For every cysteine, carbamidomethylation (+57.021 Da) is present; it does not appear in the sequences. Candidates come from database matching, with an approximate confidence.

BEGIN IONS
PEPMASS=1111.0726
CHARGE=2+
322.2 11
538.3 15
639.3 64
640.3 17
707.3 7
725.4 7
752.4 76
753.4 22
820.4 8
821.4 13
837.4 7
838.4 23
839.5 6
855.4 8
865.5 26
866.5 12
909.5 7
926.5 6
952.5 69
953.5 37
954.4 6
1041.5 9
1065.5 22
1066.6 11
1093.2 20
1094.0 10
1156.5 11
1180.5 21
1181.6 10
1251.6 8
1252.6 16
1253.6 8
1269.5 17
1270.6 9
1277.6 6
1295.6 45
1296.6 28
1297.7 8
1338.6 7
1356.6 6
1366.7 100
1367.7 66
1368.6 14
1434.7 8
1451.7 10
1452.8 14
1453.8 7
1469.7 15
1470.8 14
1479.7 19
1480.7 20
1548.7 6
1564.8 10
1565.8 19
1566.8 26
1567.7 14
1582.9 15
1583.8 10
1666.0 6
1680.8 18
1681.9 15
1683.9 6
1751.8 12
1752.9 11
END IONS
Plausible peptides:
1) LNELANSIADDISLLTTDFR (prob. 0.99)
Mods: none
Monoisotopic mass: 2220.1274 Da
Precursor error: +1.5 ppm
Share of listed intensity explained: 92%
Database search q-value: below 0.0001
Observed mass: 2220.131 Da
Fragment assignments: 1366.7 y12 | 752.4 y6 | 952.5 y8 | 1367.7 y12 M+1 | 639.3 y5 | 1295.6 y11 | 953.5 y8 M+1 | 1296.6 y11 M+1 | 865.5 y7 | 1566.8 y14 | 838.4 b8-NH3 | 753.4 y6 M+1 | 1065.5 y9 | 1180.5 y10 | 1480.7 y13 M+1 | 1565.8 b15-NH3 | 1479.7 y13 | 1680.8 y15 | 640.3 y5 M+1 | 1269.5 b12 | 1252.6 b12-NH3 | 1582.9 b15 | 1469.7 b14 | 538.3 y4 | 1681.9 y15 M+1 | 1452.8 b14-NH3 | 1567.7 y14 M+1 | 1470.8 b14 M+1 | 1751.8 y16 | 866.5 y7 M+1 | 1752.9 y16 M+1 | 322.2 y2 | 1156.5 b11 | 1066.6 y9 M+1 | 1564.8 b15-H2O | 1451.7 b14-H2O | 1583.8 b15 M+1 | 1181.6 y10 M+1 | 1270.6 b12 M+1 | 1041.5 b10 | 1251.6 b12-H2O | 855.4 b8 | 1253.6 b12-NH3 M+1 | 909.5 b9-NH3 | 1453.8 b14-NH3 M+1 | 725.4 b7-NH3 | 837.4 b8-H2O | 1338.6 b13-H2O | 839.5 b8-NH3 M+1 | 1356.6 b13 | 1277.6 y11-H2O | 1548.7 y14-H2O | 926.5 b9 | 1683.9 b16 | 1666.0 b16-H2O

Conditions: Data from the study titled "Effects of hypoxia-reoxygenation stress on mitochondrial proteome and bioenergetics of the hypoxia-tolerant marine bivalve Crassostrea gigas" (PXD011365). Source organism: Magallana gigas. Sample conditions: material: gill mitochondria; extract: phosphoprotein-enriched mitochondrial proteins. The proteins underwent trypsin digestion. Fragment m/z values are accurate only to about 0.5.